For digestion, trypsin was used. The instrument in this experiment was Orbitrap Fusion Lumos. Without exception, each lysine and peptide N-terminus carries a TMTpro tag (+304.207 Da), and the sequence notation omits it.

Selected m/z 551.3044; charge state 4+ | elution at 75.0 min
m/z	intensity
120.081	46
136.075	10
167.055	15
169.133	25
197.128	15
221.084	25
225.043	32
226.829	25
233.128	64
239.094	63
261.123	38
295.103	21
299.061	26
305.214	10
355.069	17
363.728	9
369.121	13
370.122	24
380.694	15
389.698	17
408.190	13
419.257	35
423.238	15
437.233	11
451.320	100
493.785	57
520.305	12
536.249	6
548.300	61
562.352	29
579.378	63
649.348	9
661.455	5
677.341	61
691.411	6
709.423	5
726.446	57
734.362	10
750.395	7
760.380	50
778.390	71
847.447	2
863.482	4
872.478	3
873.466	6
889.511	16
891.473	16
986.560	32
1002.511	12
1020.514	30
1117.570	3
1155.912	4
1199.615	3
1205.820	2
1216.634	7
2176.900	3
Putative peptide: NEETLEPVPYFQK
ID confidence: 0.99
Molecular formula: C89[13C]14H158N18[15N]4O30
Bonds covered: 12 of 12
Precursor neutral mass: 2201.188 Da
Peak labels:
- y1, 451.32
- b4, 778.39
- int. PY-CO, 233.13
- y2, 579.38
- b2, 548.30
- b3, 677.34
- y3, 726.45
- y5(2+), 493.79
- b4-H2O, 760.38
- immonium F, 120.08
- int. PY, 261.12
- b1, 419.26
- y5, 986.56
- b6, 1020.51
- y2-NH3, 562.35
- int. PV-CO, 169.13
- y4, 889.51
- b5, 891.47
- int. PV, 197.13
- int. PYF, 408.19
- b6-H2O, 1002.51
- a2, 520.31
- intact tag, 305.21
- immonium Y, 136.08
- a3, 649.35
- y3(2+), 363.73
- b8, 1216.63
- a4, 750.40
- b5-H2O, 873.47
- int. PYFQ, 536.25
- y3-NH3, 709.42
- a5, 863.48
- b8-NH3, 1199.62
- y4-NH3, 872.48
- b7, 1117.57